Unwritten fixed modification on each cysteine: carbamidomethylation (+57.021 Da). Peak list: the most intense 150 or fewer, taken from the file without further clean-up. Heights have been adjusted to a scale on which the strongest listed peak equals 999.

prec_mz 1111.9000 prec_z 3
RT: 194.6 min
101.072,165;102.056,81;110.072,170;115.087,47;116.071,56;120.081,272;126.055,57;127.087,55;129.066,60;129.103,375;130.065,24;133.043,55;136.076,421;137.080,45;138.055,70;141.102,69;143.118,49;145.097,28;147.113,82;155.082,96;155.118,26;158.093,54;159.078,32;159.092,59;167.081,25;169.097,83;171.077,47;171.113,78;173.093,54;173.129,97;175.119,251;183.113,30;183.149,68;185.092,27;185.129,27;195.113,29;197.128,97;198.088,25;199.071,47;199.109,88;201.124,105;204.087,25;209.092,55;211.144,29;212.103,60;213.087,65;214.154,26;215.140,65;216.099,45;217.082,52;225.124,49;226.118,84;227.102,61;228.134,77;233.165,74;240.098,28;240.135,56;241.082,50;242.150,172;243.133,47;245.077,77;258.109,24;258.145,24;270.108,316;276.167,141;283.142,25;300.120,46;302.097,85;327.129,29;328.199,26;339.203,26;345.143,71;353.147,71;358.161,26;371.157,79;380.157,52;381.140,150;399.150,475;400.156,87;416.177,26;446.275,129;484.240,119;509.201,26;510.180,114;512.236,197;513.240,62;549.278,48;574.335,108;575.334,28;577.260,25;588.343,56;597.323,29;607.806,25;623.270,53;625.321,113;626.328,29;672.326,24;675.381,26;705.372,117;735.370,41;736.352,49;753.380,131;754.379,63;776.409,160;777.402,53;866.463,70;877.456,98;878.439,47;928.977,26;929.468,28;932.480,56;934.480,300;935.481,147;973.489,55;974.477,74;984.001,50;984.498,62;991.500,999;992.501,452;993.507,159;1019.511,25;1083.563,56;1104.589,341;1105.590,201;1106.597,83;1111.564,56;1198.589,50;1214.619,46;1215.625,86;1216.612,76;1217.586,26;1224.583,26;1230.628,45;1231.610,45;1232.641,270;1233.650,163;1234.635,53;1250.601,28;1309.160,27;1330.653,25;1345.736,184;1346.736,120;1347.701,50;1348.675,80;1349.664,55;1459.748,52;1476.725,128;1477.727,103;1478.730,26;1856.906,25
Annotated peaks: 101.072 Imm-Q; 102.056 Imm-E; 120.081 Imm-F; 158.093 y1-17; 175.119 y1; 198.088 internal-GGT-18; 216.099 internal-GGT; 228.134 internal-LGG; 233.165 a2; 270.108 internal-PGD; 276.167 y2; 283.142 internal-QPG; 302.097 internal-GDE; 327.129 internal-SEQ-18; 328.199 internal-KGAA; 345.143 internal-SEQ; 358.161 internal-DEI; 399.150 internal-PGDE; 400.156 internal-PGDE+i; 416.177 internal-ASEQ; 446.275 b4; 512.236 internal-PGDEI; 513.240 internal-PGDEI+i; 574.335 y5; 575.334 y5+i; 588.343 b6; 625.321 internal-PGDEIL; 626.328 internal-PGDEIL+i; 675.381 b7; 705.372 y6; 776.409 y7; 877.456 y8; 928.977 y18^2; 932.480 b9; 934.480 y9; 935.481 y9+i; 973.489 y10-18; 974.477 y10-17; 984.001 y19-18^2; 984.498 y19-18^2+i; 991.500 y10; 992.501 y10+i; 993.507 y10+2i; 1019.511 b10; 1104.589 y11; 1105.590 y11+i; 1106.597 y11+2i; 1111.564 prec^3; 1214.619 y12-18; 1215.625 y12-17; 1231.610 b12-18; 1232.641 y12; 1233.650 y12+i; 1330.653 b13-18; 1345.736 y13; 1346.736 y13+i; 1348.675 b13; 1476.725 b14; 1477.727 b14+i; 1478.730 b14+2i
First choice: IFKGAASEQSETVQPGDEILQLGGTAMQGLTR at M+1
Conf.: probable
Lower-ranked matches: none found
Elemental formula: C142H234N40O50S
Share of listed intensity explained: 58%
Organism: Homo sapiens
Stretches of unproven order: I1-G4, E8-Q9, E11-V13, P15-I19, Q28-L30

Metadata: This one is from Homo sapiens. Experimental condition: material: peripheral blood mononuclear cells; treatment: untreated control; extract: nuclear proteins; method: Q Exactive LC-MS/MS. The digesting enzyme was trypsin. Fragmentation = HCD.